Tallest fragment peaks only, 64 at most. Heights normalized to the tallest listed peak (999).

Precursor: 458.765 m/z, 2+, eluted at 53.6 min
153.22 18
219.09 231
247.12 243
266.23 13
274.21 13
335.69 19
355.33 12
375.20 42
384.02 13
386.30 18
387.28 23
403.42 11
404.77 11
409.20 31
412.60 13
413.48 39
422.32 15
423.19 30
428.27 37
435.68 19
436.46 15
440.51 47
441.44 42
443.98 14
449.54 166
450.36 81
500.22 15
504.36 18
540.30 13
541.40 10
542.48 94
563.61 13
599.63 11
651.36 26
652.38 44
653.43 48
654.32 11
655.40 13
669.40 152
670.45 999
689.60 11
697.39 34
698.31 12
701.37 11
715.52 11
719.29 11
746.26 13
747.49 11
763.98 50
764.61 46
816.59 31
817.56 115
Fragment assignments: y3+ +FIK[+6.0201] 413.48, y4+ +E 542.48, y5+ +Q 670.45, y6+ +F 817.56, y6++ 409.20, b2+ +VF 247.12, b3+ +Q 375.20, b5+ +EF 651.36, b6+ +I 764.61, y5-H2O+ 652.38, y5-NH3+ 653.43, a2+ 219.09, parent-H2O++ 449.54, y5-NH3+ 13C 654.32
Putative peptide: VFQEFIK[+6.0201], secure, 99%
PTMs: a heavy SILAC label on K7
Elemental formula: C39[13C]6H67N9O11
Monoisotopic mass: 915.5161 Da
Bond coverage: 6 of 6
Neutral mass: 915.515 Da

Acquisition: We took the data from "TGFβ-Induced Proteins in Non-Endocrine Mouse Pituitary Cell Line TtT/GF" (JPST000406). Source species: Mus musculus. Sample details: strain: TtT/GF; material: cultured cells; silac mix: vehicle (light) and TGFβ (heavy); fraction: fraction 12. The digesting enzyme was trypsin. Data acquired on LTQ Orbitrap. The fragment scans are low resolution (about ±0.5 m/z).